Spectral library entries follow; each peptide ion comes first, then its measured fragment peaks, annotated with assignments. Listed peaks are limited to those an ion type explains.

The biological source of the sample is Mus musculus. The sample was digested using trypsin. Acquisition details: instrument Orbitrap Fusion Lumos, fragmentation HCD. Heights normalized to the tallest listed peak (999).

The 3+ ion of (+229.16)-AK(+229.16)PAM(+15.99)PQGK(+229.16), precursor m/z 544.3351
230.170 <448> <whole tag> / 273.212 <72> <a1> / 301.208 <67> <b1> / 321.195 <26> <y4-NH3^2> / 329.708 <46> <y4^2> / 329.736 <78> <b2^2> /
376.276 <135> <y1> / 413.781 <234> <b4^2> / 433.298 <169> <y2> / 487.302 <43> <b5^2> / 523.003 <999> <precursor-CH4SO^3> / 561.356 <74> <y3> /
630.471 <24> <a2> / 658.408 <306> <y4> / 658.464 <63> <b2> / 741.448 <35> <y5-CH4SO> / 798.560 <19> <a4> / 826.554 <57> <b4> /
909.533 <141> <y7-CH4SO> / 909.594 <40> <b5-CH4SO>
Certainty: 99%

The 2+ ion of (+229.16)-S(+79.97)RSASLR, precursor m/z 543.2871
112.087 <14> <immonium R-NH3> / 157.108 <12> <y1-H2O> / 158.092 <18> <y1-NH3> / 175.119 <110> <y1> / 230.170 <68> <whole tag> / 446.272 <13> <y4> /
494.299 <999> <precursor-H3PO4^2> / 533.305 <30> <y5> / 700.395 <13> <b5-H3PO4> / 813.480 <30> <b6-H3PO4>
Certainty: 95%

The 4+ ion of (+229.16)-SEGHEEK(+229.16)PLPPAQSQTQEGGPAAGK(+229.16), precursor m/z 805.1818
141.102 <84> <internal-PA-CO> / 169.097 <121> <internal-PA> / 230.113 <77> <internal-QT> / 230.170 <578> <whole tag> / 266.150 <113> <internal-PPA> / 297.156 <81> <internal-PAQ> /
317.202 <91> <b1> / 336.716 <76> <y5^2> / 376.276 <261> <y1> / 394.208 <163> <internal-PPAQ> / 416.271 <96> <y2-NH3> / 419.228 <195> <b7^3> /
433.297 <934> <y2> / 446.244 <69> <b2> / 481.241 <73> <internal-PPAQS> / 489.274 <211> <b9^3> / 503.266 <68> <b3> / 504.335 <610> <y3> /
575.372 <242> <y4> / 628.338 <452> <b7^2> / 672.425 <513> <y5> / 676.865 <124> <b8^2> / 724.402 <62> <b9-H2O^2> / 729.447 <239> <y6> /
733.407 <999> <b9^2> / 769.369 <103> <b5> / 781.933 <91> <b10^2> / 786.468 <443> <y7> / 865.979 <184> <b12^2> / 897.500 <85> <y8-H2O> /
898.410 <174> <b6> / 915.511 <193> <y8> / 930.007 <212> <b13^2> / 1037.551 <94> <b15^2> / 1144.621 <65> <y10> / 1255.666 <146> <b7> /
1465.807 <315> <b9>
Certainty: 99%

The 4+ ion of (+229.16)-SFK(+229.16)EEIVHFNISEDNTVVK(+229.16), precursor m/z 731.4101
110.071 <268> <immonium H> / 120.081 <98> <immonium F> / 230.170 <222> <whole tag> / 257.140 <26> <internal-HF-CO> / 262.119 <39> <internal-FN> / 285.135 <42> <internal-HF> /
376.276 <413> <y1> / 399.178 <41> <internal-HFN> / 475.344 <635> <y2> / 475.789 <58> <b4^2> / 476.947 <261> <b8^3> / 525.969 <55> <b9^3> /
540.311 <425> <b5^2> / 563.984 <321> <b10^3> / 574.413 <248> <y3> / 596.853 <594> <b6^2> / 601.679 <87> <b11^3> / 630.689 <29> <b12^3> /
646.387 <999> <b7^2> / 675.460 <108> <y4> / 712.047 <66> <b14^3> / 714.917 <283> <b8^2> / 772.477 <34> <y5-NH3> / 788.451 <86> <b9^2> /
789.504 <69> <y5> / 845.471 <145> <b10^2> / 887.502 <28> <y6-NH3> / 902.013 <38> <b11^2> / 904.530 <64> <y6> / 1033.574 <43> <y7> /
1079.613 <38> <b5> / 1102.595 <31> <y8-H2O> / 1103.582 <44> <y8-NH3> / 1120.604 <96> <y8> / 1192.697 <92> <b6> / 1291.766 <130> <b7>
Certainty: 99%